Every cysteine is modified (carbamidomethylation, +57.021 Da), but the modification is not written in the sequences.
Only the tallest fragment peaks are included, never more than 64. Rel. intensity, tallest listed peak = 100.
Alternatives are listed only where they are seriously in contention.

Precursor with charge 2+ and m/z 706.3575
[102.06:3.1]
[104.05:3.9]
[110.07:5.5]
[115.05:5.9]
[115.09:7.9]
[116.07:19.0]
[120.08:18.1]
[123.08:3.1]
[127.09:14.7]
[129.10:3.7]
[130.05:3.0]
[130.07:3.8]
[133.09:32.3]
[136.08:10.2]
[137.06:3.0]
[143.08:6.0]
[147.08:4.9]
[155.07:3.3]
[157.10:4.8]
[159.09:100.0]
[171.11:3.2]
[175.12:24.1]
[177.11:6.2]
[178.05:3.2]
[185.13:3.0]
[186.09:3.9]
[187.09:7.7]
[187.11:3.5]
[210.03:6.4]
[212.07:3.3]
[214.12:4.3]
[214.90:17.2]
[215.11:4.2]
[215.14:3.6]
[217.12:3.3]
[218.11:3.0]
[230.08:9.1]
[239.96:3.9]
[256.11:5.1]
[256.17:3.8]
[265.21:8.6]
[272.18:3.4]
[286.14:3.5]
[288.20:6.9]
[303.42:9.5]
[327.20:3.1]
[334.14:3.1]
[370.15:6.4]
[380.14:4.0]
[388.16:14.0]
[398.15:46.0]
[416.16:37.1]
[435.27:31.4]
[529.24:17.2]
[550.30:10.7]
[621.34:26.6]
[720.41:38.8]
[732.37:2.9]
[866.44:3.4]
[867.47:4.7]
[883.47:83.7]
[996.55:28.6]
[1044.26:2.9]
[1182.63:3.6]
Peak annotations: 175.12 y1+ +R, 288.20 y2+ +L, 435.27 y3+ +F, 550.30 y4+ +D, 621.34 y5+ +A, 720.41 y6+ +V, 883.47 y7+ +Y, 996.55 y8+ +L, 1182.63 y9+ +W, 230.08 b3+ +[Formyl]-GGS, 416.16 b4+ +W, 529.24 b5+ +L, 866.44 y7-NH3+, 212.07 b3-H2O+, 398.15 b4-H2O+, 115.05 a2+, 388.16 a4+, 171.11 int(VA), 286.14 int(VAD), 334.14 int(ADF), 120.08 imm F, 136.08 imm Y, 159.09 imm W
Likeliest peptide: [Formyl]-GGSWLYVADFLR
Probability: 70%
Close rivals: GGS[Formyl]WLYVADFLR - 15%
Same sequence; the site is what is uncertain.
Source protein: Sulfatase-modifying factor enzyme-like domain-containing protein (NITINOP_0602, A0A0S4KQG7); Protein's organism: Candidatus Nitrospira; Neutral mass: 1410.700 Da

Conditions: The sample was prepared from Candidatus Nitrospira inopinata. Cleavage enzyme: trypsin. Fragmentation was carried out by HCD, with Q Exactive HF as the instrument.